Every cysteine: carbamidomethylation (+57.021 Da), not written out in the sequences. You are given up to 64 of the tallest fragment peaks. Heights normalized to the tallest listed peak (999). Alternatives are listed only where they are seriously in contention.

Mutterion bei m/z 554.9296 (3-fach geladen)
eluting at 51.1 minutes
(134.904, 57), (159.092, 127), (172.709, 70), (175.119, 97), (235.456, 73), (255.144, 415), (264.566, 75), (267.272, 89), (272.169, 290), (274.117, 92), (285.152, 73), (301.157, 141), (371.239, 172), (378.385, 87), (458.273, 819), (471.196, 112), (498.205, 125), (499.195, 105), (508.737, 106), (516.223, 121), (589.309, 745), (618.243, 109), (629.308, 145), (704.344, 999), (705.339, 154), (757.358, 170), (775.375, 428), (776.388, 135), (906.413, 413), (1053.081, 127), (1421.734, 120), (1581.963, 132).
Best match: QNSWLQMADMSVPR
Chance of being right: 99%
Mods: none
Monoisotopic mass: 1661.7654 Da
Precursor error: +0.9 ppm
Matched intensity: 78%
Residues the ladder does not order: Q1-W4
Interpreted peaks: y1 (175.12) | y2 (272.17) | y3 (371.24) | y4 (458.27) | y5 (589.31) | y6 (704.34) | y7 (775.38) | y8 (906.41) | b4 (516.22) | b5 (629.31) | b6 (757.36) | y2-NH3 (255.14) | y9-H2O²⁺ (508.74) | b4-H2O (498.21) | b4-NH3 (499.20) | SW internal (274.12) | imm. W (159.09)

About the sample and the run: Sample source (organism): Homo sapiens. Proteins were subjected to digestion with trypsin. MS2 fragmentation method: HCD.